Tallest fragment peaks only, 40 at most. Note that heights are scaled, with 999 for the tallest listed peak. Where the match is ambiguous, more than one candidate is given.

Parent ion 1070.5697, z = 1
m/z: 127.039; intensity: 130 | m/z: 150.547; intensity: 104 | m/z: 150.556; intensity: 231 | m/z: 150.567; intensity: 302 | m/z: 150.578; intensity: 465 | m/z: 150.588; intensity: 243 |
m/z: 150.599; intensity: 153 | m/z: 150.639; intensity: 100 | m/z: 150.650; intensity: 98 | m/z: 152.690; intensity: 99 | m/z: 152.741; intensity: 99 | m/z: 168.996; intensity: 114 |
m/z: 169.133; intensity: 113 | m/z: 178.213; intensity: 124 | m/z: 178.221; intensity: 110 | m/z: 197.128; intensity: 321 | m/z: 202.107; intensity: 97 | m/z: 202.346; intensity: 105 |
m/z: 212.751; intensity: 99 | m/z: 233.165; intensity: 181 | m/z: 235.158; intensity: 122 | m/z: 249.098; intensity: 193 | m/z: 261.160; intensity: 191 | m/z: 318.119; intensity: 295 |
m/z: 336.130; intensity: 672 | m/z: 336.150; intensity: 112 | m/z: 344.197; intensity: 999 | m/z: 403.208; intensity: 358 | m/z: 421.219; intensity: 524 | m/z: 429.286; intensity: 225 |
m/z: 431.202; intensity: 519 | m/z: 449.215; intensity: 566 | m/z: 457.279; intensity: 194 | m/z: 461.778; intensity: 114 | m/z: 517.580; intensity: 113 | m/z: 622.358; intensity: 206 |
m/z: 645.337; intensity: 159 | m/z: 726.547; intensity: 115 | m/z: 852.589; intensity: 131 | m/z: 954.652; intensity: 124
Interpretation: (-17.03)-QHSIPVFIF - near certain, 98%
Calculated monoisotopic mass: 1069.5597 Da; Intensity explained: 46%; Backbone bonds with an ion: 4 of 8; Protein: Cytosolic 5'-nucleotidase 3A (NT5C3A, Q9H0P0); Location: 194-202; Observed mass: 1069.562 Da; Order taken from the database: Q1-H2, P5-V6, F7-F9
Peak assignments:
* 249.098 = b2
* 261.160 = y2-H2O
* 336.130 = b3
* 344.197 = internal PVF
* 421.219 = a4
* 431.202 = b4-H2O
* 449.215 = b4
* 457.279 = internal IPVF
* 622.358 = y5
* 645.337 = b6

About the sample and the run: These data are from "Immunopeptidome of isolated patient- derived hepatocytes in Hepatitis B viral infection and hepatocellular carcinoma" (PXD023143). Organism of origin: Homo sapiens. The sample: extract: HLA-I bound peptides (immunoprecipitation). The peptides went into the measurement without being digested by a protease. Instrument: Orbitrap Fusion Lumos (fragmentation by HCD).